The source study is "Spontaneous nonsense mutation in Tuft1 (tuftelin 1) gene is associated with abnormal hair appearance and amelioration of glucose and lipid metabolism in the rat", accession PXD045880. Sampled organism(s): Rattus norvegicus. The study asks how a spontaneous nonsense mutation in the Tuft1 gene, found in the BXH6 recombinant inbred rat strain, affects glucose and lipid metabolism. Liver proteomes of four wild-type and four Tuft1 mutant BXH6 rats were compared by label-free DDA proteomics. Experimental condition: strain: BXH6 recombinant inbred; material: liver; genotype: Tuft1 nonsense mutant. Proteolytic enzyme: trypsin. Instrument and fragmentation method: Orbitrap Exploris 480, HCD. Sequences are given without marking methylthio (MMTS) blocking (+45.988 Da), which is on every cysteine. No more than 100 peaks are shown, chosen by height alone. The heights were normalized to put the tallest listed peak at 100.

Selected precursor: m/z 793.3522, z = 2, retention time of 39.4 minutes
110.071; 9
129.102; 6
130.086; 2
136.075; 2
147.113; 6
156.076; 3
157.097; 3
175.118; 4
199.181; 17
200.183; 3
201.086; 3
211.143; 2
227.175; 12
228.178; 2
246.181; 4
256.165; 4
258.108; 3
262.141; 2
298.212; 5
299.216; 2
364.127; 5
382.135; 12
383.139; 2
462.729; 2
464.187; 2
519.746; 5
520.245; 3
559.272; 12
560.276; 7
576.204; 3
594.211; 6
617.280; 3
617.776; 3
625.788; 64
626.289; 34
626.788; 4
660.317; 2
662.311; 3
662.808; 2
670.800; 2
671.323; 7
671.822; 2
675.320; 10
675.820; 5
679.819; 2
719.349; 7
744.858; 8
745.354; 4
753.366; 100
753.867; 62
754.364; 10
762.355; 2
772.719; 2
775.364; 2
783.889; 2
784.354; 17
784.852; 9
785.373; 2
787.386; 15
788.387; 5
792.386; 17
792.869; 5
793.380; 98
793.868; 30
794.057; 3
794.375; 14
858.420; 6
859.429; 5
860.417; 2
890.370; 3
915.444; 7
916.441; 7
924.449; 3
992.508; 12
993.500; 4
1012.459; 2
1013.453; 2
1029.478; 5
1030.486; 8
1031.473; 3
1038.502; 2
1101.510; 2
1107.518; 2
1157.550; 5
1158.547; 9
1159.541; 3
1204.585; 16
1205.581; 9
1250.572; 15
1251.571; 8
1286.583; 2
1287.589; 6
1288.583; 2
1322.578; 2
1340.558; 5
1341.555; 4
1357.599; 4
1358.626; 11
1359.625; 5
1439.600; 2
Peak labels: 147.113 y1, 246.181 y2, 992.508 y10, 1107.518 y11, 1204.585 y12, 671.323 y13++, 382.135 b3, 594.211 b5, 890.370 b9, 1340.558 b13, 1439.600 b14, 129.102 y1-H2O, 130.086 y1-NH3, 662.311 y13-H2O++, 364.127 b3-H2O, 576.204 b5-H2O, 784.354 parent-H2O++, 110.071 imm H, 136.075 imm Y, 383.139 b3 iso1, 662.808 y13-H2O++ iso1, 671.822 y13++ iso1, 784.852 parent-H2O++ iso1, 1205.581 y12 iso1, 1341.555 b13 iso1
Rank 1: EDHPDPAGAYASEVK (very likely, 90%)
PTMs: none; Chemical formula: C68H100N18O26; Monoisotopic mass: 1584.7056 Da; Explained intensity: 17%; Cleavages seen: 7 of 14; Measured neutral mass: 1584.690 Da; Residues whose order the peaks leave open: E1-D2, P6-A9, Y10-E13